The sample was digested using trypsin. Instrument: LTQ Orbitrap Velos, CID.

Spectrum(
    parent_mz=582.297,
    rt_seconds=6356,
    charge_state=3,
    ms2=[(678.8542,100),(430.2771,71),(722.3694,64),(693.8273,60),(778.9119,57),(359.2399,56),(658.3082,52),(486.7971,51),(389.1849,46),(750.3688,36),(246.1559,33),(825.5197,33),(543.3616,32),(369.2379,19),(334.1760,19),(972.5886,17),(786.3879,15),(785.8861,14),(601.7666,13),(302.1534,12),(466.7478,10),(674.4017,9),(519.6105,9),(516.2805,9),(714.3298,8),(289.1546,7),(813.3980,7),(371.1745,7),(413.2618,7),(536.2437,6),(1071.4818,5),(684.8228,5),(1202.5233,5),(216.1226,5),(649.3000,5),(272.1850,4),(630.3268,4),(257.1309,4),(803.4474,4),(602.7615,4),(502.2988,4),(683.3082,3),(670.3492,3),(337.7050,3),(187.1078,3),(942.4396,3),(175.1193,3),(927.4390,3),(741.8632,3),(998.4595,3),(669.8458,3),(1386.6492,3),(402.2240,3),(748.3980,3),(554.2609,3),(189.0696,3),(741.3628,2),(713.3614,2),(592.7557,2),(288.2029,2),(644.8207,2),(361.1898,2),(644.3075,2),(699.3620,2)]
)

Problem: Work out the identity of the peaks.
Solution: y1 175.1193, y2 246.1559, y3 359.2399, y4 430.2771, y5 543.3616, y5^2 272.1850, y6 674.4017, y6^2 337.7050, y7 803.4474, y7^2 402.2240, y8^2 466.7478, y9^2 516.2805, y11^2 630.3268, y12^2 678.8542, y13^2 722.3694, y14^2 778.9119, y14^3 519.6105, b2 189.0696, b3 302.1534, b4 389.1849, b7 714.3298, b8 813.3980, b9 942.4396, b10 1071.4818, b11 1202.5233, b13 1386.6492, y12-H2O^2 669.8458, y13-H2O^2 713.3614, b4-H2O 371.1745, a4 361.1898, internal PPMVQ[Deamidated] 554.2609, internal PPMVQ[Deamidated]E 683.3082, y12-H2O^2 M+1 670.3492

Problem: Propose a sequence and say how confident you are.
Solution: GMLSPPMVQ[Deamidated]EMIALAR, high